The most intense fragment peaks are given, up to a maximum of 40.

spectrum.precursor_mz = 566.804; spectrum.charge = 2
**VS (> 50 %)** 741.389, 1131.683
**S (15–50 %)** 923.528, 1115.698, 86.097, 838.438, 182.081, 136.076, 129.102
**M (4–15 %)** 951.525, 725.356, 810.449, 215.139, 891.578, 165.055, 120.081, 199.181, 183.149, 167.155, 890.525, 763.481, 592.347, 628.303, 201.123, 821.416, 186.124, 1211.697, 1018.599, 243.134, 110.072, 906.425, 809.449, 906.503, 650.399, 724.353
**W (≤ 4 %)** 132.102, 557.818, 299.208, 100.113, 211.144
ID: LLDRENPLY, 99%
Formula: C51H81N13O16
Cleavages seen: 4 of 8
Source protein: Cadherin-23 (CDH23, Q9H251)
Location: 298-306
Protein's organism: Homo sapiens
Precursor neutral mass: 1131.593 Da
Stretches of unproven order: D3-N6
Fragment assignments: 86.097 = L/I immonium, 136.076 = Y immonium, 182.081 = y_1, 183.149 = internal-PL-CO, 199.181 = a_2, 211.144 = internal-PL, 724.353 = b_6-NH3, 741.389 = b_6, 810.449 = a_7, 821.416 = b_7-NH3, 838.438 = b_7, 906.425 = y_7, 923.528 = a_8, 951.525 = b_8

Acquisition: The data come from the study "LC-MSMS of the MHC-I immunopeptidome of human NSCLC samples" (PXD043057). The sample was obtained from Homo sapiens. Sample details: material: lung tumor tissue; clinical group: non-small cell lung carcinoma; extract: MHC class I immunoprecipitation (W6/32), eluted peptides. Data were acquired on peptides that had not been treated with a protease. Data were collected on orbitrap.